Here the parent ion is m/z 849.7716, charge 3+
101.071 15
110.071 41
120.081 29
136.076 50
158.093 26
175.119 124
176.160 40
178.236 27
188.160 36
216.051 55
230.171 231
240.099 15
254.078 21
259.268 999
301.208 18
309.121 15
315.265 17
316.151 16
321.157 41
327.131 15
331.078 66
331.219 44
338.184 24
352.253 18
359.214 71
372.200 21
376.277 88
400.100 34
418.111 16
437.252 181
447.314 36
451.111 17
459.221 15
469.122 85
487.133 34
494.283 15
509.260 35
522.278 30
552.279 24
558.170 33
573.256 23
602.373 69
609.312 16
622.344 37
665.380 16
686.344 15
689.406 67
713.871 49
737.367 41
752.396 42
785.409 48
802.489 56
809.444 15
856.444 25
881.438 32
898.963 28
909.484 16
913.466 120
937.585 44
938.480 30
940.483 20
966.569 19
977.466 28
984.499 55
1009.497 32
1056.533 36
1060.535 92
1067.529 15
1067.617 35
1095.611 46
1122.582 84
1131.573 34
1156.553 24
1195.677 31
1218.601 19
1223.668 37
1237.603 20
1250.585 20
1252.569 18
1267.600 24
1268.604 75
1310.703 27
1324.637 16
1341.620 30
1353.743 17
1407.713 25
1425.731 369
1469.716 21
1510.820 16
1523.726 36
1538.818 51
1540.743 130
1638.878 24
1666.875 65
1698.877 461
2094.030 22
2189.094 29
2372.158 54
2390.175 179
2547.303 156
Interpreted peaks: 175.119 y1, 338.184 y2, 437.252 y3, 552.279 y4, 752.396 y6, 881.438 y7, 1009.497 y8, 1122.582 y9, 1237.603 y10, 1324.637 y11, 2189.094 y16, 359.214 b1, 522.278 b2, 609.312 b3, 966.569 b4, 1095.611 b5, 1223.668 b6, 1310.703 b7, 1425.731 b8, 1538.818 b9, 1666.875 b10, 158.093 y1-NH3, 321.157 y2-NH3, 1407.713 b8-H2O, 2094.030 b14-NH3, 331.219 a1, 494.283 a2, 1067.617 a5, 1195.677 a6, 1510.820 a9, 1638.878 a10, 2547.303 p, 316.151 internal SDI, 101.071 imm(Q), 136.076 imm(Y), 230.171 intact tag
Shortlist:
1. [TMT6plex]-EYSK[TMT6plex]EQSDIQETVDVYR (0.99)
Chemical formula: C105[13C]8H177N25[15N]2O39
Monoisotopic mass: 2546.2906 Da
Precursor mass error: +0.9 ppm
Explained intensity: 35%
Bonds covered: 15 of 16
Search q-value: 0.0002
From protein: Peptide chain release factor 1 (prfA, P45872)
Residues: 33-49
Organism: Bacillus subtilis
Residues the ladder does not order: T12-V13

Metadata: Sample source (organism): Bacillus subtilis PY79. Recorded for this sample: strain: PY79; material: mature spores; extract: high pH reversed-phase peptide fraction; fraction: 1. The proteins underwent trypsin digestion. Spectra were acquired on Orbitrap Fusion.